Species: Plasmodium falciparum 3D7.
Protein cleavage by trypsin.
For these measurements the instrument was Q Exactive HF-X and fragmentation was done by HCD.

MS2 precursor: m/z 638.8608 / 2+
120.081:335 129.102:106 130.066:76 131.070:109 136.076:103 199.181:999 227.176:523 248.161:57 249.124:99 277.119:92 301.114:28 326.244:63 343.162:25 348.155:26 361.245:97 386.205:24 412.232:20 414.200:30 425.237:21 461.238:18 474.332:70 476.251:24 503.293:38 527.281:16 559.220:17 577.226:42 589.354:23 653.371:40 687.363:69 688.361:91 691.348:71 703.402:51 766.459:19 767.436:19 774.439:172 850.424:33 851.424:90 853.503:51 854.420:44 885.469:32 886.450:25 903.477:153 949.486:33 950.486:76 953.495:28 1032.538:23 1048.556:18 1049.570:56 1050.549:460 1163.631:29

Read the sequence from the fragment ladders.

Neutral precursor mass: 1275.707 Da, from m/z 638.8608 at charge 2+.

y series (read from the C-terminus; start 19.018, water plus a proton):
y2 248.161: +229.143 = a gap consistent with K + T
y3 361.245: +113.084 = L/I
y4 474.332: +113.087 = L/I
y5 589.354: +115.022 = D
y6 703.402: +114.048 = N
y7 774.439: +71.037 = A
y8 903.477: +129.038 = E
y9 1050.549: +147.072 = F
y10 1163.631: +113.082 = L/I
Subtract the last y ion from the whole peptide (MH+): 113.08 = L/I

Beginning at a proton (1.007), read the b ions from the N-terminus:
b2 227.176: +226.169 = a gap consistent with L/I + L/I
b4 503.293: +276.117 = a gap consistent with E + F
b6 688.361: +185.068 = a gap consistent with A + N, or G + Q

The steps fix LLFEANDLL[gap 229.143], where a mass stands for residues that they leave open. I and L are not distinguished.

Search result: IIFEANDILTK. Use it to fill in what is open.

229.143: TK, 229.143 by calculation
Total: 1275.707 Da calculated, 1275.707 Da from the precursor.

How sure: 0.99
Matched peaks:
- Imm-F, 120.081
- y1-H2O+, 129.102
- a2+, 199.181
- b2+, 227.176
- y2+, 248.161
- internal FE-CO, 249.124
- internal FE, 277.119
- internal AND, 301.114
- internal NDI, 343.162
- internal FEA, 348.155
- y3+, 361.245
- internal ANDI, 414.200
- internal IFEA, 461.238
- y4+, 474.332
- b4+, 503.293
- y5+, 589.354
- b6+, 688.361
- y6+, 703.402
- y7+, 774.439
- y8-H2O+, 885.469
- y8-NH3+, 886.450
- y8+, 903.477
- y9-H2O+, 1032.538
- y9+, 1050.549
- y10+, 1163.631
Likely also present: LLVVYPWTQR, charge 2, m/z 637.87; its peaks: b3+ 326.244, y5+ 687.363, y6+ 850.424, y7+ 949.486, y8+ 1048.556